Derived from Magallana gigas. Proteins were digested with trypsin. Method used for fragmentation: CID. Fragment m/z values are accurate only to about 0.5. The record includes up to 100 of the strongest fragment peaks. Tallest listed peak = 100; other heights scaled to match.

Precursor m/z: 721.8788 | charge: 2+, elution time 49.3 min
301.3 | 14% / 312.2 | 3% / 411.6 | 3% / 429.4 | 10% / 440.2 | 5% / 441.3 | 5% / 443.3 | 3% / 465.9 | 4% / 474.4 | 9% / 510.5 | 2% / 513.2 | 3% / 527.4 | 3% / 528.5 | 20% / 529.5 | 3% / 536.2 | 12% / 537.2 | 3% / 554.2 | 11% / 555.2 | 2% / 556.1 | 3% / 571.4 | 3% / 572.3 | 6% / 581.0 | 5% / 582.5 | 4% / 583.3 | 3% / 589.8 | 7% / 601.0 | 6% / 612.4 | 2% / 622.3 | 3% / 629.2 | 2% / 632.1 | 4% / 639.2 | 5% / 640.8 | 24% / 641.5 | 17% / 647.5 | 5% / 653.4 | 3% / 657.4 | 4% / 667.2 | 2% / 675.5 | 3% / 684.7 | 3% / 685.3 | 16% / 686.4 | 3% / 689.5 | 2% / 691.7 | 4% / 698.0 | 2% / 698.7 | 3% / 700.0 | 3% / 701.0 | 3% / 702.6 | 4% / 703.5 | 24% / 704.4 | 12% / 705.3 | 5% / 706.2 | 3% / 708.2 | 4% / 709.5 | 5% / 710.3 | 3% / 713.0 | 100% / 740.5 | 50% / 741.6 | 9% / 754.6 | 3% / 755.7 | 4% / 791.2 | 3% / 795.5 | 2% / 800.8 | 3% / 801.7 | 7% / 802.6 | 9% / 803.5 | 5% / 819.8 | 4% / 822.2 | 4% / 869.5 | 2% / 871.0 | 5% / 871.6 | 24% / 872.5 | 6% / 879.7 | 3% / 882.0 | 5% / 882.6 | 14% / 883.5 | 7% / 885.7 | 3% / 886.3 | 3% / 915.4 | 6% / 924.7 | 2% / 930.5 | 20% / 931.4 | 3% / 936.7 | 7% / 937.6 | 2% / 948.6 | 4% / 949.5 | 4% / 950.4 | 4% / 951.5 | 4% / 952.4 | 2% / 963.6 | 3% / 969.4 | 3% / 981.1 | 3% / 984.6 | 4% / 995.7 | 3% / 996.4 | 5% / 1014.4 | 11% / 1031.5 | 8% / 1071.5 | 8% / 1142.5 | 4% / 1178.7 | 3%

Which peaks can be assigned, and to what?
301.3 y3, 429.4 y4, 528.5 y5, 740.5 y7, 871.6 y8, 984.6 y9, 536.2 y10++, 572.3 b5, 703.5 b6, 915.4 b8, 685.3 b6-H2O, 713.0 p-H2O++, 529.5 y5 isotope, 686.4 b6-H2O isotope, 704.4 b6 isotope, 741.6 y7 isotope, 872.5 y8 isotope

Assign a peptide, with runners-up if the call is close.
{"ELESLMPDVKPGK": "near certain"}

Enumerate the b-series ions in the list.
b5, b6 and b8.